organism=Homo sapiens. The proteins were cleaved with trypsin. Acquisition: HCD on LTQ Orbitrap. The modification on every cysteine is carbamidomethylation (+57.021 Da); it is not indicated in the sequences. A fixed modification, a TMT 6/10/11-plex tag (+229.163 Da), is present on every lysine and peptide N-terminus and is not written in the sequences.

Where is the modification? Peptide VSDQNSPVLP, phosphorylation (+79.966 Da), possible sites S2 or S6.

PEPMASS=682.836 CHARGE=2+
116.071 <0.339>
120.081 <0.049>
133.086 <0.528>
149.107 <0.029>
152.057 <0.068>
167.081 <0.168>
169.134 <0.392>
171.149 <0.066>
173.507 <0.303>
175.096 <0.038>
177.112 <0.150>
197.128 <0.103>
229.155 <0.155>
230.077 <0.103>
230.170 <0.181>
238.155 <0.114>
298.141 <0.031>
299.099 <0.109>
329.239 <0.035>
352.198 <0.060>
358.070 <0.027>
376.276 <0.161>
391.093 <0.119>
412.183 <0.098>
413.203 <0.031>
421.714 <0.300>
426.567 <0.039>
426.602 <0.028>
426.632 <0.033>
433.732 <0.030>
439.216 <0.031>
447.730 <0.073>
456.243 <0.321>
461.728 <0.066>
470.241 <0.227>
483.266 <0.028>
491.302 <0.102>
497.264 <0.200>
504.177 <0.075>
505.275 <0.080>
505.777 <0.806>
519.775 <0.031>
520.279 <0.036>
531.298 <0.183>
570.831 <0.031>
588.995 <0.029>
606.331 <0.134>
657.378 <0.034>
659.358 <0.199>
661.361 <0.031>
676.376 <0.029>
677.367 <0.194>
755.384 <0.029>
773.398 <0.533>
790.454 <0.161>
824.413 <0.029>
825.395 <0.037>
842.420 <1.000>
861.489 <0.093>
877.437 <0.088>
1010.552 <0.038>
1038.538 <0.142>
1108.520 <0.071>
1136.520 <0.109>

Fits S6, not S2: b3 at 531.298, b4 at 659.358 and b5 at 773.398. Modification site S6, peptide VSDQNS[Phospho]PVLP.

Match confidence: 99%
Labelled peaks: {"y1": 116.071, "y2": 229.155, "b1": 329.239, "b3": 531.298, "b4": 659.358, "b5": 773.398, "b8": 1136.520, "b5-H2O": 755.384, "b6-H3PO4": 842.420, "b8-H3PO4": 1038.538, "a8": 1108.520, "cleaved tag": 230.170}